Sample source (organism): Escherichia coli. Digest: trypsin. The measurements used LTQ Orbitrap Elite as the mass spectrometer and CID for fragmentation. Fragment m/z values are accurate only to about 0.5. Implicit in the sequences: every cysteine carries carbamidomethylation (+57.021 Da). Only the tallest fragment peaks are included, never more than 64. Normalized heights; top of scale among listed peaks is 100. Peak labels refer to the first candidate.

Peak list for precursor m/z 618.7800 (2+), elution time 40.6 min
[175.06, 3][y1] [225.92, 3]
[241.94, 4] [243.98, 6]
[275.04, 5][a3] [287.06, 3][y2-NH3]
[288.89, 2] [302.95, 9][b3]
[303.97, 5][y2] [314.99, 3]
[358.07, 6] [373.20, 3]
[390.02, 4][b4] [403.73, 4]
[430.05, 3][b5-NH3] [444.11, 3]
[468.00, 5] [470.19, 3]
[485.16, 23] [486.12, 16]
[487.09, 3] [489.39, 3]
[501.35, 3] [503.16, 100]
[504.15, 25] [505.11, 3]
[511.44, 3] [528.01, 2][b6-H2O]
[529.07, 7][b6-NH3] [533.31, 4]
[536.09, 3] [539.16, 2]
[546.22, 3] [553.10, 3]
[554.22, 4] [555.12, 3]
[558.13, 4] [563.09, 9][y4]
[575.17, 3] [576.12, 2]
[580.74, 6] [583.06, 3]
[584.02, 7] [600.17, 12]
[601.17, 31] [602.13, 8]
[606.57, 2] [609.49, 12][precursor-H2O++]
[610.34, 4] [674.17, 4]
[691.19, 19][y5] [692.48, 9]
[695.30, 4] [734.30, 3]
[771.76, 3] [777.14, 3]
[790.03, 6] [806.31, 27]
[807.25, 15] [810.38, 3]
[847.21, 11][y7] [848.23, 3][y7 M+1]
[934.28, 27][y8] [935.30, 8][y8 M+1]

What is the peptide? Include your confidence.
NGMSGVQCVER
Certainty: 99%

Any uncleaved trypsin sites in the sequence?
Missed cleavages: none.

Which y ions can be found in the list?
y1, y2, y4, y5, y7 and y8.

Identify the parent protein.
Protein InaA (inaA, P27294), residues 29 to 39.